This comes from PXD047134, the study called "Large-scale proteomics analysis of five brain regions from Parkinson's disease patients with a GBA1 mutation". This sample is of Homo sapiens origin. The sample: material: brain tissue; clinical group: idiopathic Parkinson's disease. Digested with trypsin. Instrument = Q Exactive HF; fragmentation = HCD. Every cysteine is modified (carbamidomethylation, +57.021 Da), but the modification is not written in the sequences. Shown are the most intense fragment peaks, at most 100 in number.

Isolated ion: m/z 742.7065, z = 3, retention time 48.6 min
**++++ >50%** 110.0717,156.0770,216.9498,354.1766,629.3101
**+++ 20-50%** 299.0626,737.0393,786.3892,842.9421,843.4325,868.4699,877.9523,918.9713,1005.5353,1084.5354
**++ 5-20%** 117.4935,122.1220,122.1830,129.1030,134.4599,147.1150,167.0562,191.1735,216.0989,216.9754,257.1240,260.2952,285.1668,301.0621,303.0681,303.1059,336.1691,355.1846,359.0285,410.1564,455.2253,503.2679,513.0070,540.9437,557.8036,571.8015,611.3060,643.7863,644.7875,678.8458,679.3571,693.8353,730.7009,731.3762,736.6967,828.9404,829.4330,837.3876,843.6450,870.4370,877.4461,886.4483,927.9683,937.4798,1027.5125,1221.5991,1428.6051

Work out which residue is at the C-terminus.
The residue is histidine (H).

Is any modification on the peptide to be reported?
No, there is none to report.

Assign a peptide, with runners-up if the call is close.
RQPSIASQHHDVTNISTPTH
P(correct): 0.99

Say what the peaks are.
156.0770 (y1), 257.1240 (y2), 354.1766 (y3), 455.2253 (y4), 870.4370 (y8), 1084.5354 (y10), 1221.5991 (y11), 611.3060 (y11^2), 285.1668 (b2), 868.4699 (b8), 1005.5353 (b9), 503.2679 (b9^2), 571.8015 (b10^2), 629.3101 (b11^2), 678.8458 (b12^2), 786.3892 (b14^2), 842.9421 (b15^2), 886.4483 (b16^2), 336.1691 (y3-H2O), 877.4461 (b16-H2O^2), 877.9523 (b16-NH3^2), 927.9683 (b17-H2O^2), 1027.5125 (b19-NH3^2), 736.6967 (prec-H2O^3), 737.0393 (prec-NH3^3), 216.0989 (SQ internal), 110.0717 (imm H)

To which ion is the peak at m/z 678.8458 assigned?
The peak at m/z 678.8458 belongs to b12^2, i.e. the first 12 residues (RQPSIASQHHDV), charge 2+.

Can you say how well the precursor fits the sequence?
The computed m/z is 742.7052; the error is therefore +1.8 ppm.

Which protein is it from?
Isoform D of Plasma membrane calcium-transporting ATPase 1 (ATP2B1, P20020-1), residues 1136 to 1155; the same sequence is also encoded elsewhere (other genes: 2).